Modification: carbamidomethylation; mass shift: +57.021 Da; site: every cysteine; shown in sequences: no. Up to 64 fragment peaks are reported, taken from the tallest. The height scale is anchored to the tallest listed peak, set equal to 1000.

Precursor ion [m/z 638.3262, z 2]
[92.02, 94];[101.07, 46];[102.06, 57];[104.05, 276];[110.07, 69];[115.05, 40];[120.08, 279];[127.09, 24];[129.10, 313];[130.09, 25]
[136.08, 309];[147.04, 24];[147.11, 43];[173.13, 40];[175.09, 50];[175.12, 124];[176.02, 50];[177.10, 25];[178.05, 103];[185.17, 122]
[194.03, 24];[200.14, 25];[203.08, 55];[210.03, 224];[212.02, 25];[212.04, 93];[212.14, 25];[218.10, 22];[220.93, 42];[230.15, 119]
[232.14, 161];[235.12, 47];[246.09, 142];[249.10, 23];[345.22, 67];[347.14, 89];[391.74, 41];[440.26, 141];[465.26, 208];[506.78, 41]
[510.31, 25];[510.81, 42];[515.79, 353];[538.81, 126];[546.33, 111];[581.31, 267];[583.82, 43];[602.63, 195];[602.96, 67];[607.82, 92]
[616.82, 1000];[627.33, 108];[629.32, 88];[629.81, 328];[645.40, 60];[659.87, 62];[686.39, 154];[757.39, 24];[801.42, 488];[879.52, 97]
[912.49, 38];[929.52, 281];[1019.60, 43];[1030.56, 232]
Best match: (carb)-AMTKDNNLLGR - probable
Calculated monoisotopic mass: 1274.6401 Da
Peaks accounted for: immonium M = 104.05 | b1 = 115.05 | y1 = 175.12 | int(TK-H2O) = 212.14 | a2 = 218.10 | int(TK) = 230.15 | y2 = 232.14 | b2 = 246.09 | y3 = 345.22 | b3 = 347.14 | y8++ = 465.26 | y9-H2O++ = 506.78 | y9++ = 515.79 | y10++ = 581.31 | p-H2O++ = 629.32 | p-NH3++ = 629.81 | y6 = 686.39 | y7 = 801.42 | y8-NH3 = 912.49 | y8 = 929.52 | y9 = 1030.56

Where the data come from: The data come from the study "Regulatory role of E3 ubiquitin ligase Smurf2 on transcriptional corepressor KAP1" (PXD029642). Species sampled: Homo sapiens. The sample: strain: HEK293T; material: cells; genotype: FLAG-KAP1 overexpression. Cleaved with trypsin. The measurements used Q Exactive as the mass spectrometer and HCD for fragmentation.